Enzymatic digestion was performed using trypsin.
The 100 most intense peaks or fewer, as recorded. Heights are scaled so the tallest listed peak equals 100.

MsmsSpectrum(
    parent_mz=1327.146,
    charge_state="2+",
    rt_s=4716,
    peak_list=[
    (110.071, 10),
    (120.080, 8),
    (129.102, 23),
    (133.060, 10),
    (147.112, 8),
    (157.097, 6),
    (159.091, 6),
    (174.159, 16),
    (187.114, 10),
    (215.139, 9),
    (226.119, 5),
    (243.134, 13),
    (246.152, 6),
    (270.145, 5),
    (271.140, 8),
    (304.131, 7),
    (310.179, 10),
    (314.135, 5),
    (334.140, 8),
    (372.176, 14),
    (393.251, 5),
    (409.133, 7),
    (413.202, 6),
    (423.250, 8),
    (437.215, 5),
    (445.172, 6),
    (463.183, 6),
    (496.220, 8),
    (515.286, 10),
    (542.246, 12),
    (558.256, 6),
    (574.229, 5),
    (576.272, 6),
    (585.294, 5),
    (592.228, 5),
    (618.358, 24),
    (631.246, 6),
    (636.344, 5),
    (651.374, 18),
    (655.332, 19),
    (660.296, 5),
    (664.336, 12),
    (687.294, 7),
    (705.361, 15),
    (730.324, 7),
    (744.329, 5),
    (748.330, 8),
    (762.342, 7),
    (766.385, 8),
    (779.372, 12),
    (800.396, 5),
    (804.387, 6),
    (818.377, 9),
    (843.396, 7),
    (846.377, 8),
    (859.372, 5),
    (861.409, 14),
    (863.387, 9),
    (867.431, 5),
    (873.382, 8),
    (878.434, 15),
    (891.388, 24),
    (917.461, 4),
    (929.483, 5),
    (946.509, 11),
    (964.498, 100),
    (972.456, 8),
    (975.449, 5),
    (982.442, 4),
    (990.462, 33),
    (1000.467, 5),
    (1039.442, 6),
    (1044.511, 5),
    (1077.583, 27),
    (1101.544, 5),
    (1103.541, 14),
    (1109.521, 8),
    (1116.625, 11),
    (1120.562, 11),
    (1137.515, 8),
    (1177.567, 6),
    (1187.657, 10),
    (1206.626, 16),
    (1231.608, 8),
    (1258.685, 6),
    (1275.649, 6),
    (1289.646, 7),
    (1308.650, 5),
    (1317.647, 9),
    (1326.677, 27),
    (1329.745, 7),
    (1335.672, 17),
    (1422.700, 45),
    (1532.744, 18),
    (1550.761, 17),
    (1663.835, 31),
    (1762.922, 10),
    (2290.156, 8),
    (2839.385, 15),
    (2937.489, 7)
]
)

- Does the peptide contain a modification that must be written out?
  None to report.

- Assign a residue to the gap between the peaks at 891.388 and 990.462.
  The match is valine (V): gap 99.074, residue mass 99.068.

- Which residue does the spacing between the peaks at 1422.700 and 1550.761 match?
  Peak-to-peak difference 128.061; matches glutamine (Q), residue mass 128.059.

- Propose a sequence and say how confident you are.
  LEEFGEWVLQSEELPTDVELYK
Confidence: 99%

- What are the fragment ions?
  [(120.080, "Imm-F"), (129.102, "y1-H2O"), (147.112, "y1"), (159.091, "Imm-W"), (215.139, "a2"), (243.134, "b2"), (310.179, "y2"), (314.135, "int(PTD)"), (334.140, "int(EFG)"), (372.176, "b3"), (413.202, "int(PTDV)"), (463.183, "int(EEFG)"), (542.246, "int(PTDVE)"), (558.256, "b5-H2O"), (576.272, "b5"), (651.374, "y5"), (655.332, "int(PTDVEL)"), (687.294, "b6-H2O"), (766.385, "y6"), (867.431, "y7"), (873.382, "b7-H2O"), (891.388, "b7"), (964.498, "y8"), (972.456, "b8-H2O"), (990.462, "b8"), (1077.583, "y9"), (1103.541, "b9"), (1206.626, "y10"), (1231.608, "b10"), (1317.647, "y11-H2O"), (1335.672, "y11"), (1422.700, "y12"), (1532.744, "y13-H2O"), (1550.761, "y13"), (1663.835, "y14"), (1762.922, "y15")]
Probably co-isolated: GVM(+15.99)GYTEDAVVSSDFLGDTHSSIFDAAAGIQLSPQFVK (3+), giving b2 157.097, b3 304.131, y3 393.251, y5 618.358, b10 1039.442, y13 1329.745